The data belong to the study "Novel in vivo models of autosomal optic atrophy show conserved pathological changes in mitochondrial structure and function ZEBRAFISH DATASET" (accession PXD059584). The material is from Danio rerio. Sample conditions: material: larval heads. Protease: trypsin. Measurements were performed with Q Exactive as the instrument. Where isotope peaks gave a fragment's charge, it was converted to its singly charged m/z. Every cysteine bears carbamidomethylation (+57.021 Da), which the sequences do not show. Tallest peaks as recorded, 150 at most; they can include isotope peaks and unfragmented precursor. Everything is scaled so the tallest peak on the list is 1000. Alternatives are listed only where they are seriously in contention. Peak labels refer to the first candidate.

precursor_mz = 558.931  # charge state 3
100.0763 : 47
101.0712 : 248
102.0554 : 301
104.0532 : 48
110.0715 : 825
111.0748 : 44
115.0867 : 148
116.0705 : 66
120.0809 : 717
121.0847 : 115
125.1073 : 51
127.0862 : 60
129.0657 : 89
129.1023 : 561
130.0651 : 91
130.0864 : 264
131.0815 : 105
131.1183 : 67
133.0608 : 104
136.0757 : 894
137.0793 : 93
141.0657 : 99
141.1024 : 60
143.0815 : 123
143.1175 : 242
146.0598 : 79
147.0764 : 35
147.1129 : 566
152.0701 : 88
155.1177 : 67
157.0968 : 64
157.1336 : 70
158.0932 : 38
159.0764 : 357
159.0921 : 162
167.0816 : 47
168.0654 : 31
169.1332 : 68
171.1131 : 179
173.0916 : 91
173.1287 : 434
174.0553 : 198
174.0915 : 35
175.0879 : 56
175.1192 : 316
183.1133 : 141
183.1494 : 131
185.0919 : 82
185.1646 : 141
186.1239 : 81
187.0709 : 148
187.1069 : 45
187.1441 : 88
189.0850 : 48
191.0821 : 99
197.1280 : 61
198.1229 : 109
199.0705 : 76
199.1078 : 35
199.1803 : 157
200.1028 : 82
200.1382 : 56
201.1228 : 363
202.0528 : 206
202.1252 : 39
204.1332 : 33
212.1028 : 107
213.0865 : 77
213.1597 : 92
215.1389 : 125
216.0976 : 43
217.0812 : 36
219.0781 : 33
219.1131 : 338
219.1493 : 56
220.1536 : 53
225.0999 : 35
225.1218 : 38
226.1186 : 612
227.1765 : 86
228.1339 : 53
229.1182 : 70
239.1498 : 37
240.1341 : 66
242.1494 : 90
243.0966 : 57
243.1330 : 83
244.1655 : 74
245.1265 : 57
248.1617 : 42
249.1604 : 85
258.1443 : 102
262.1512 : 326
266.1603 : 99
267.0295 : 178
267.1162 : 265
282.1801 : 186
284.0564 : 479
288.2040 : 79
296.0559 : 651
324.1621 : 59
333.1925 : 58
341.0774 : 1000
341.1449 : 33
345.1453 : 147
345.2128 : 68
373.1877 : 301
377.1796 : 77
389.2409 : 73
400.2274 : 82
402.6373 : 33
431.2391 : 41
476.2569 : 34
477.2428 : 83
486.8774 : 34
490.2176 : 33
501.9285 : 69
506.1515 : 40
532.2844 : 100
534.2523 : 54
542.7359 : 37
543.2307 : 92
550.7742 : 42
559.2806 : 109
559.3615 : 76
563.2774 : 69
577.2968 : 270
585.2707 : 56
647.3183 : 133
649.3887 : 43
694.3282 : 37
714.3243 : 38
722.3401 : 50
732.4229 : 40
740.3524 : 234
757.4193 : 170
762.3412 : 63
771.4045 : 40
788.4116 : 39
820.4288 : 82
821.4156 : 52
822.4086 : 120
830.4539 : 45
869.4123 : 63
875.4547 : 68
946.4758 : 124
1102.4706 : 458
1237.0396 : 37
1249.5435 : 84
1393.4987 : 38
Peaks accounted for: 147.1129: y1, 431.2391: y3, 532.2844: y4, 647.3183: y5, 324.1621: y5++, 762.3412: y6, 1102.4706: y9, 1249.5435: y10, 201.1228: b2, 129.1023: y1-H2O, 130.0864: y1-NH3, 266.1603: y2-H2O, 542.7359: y9-H2O++, 543.2307: y9-NH3++, 183.1133: b2-H2O, 173.1287: a2, 341.1449: int PNE, 373.1877: int PQF, 101.0712: Q immonium, 102.0554: E immonium, 110.0715: H immonium, 120.0809: F immonium, 111.0748: H immonium M+1, 121.0847: F immonium M+1, 202.1252: b2 M+1
Sequence: LSPQFPNEDDTFHK, probability 0.99
Calculated monoisotopic mass: 1673.7686 Da; Intensity explained: 30%; Bond coverage: 8 of 13; From protein: Translation initiation factor eIF2B subunit beta (eif2b2, Q6NXC7); Protein positions: 278-291; Neutral mass: 1673.771 Da; Order not fixed by the main ion series: L1-S2, P3-Q4, P6-E8, F12-H13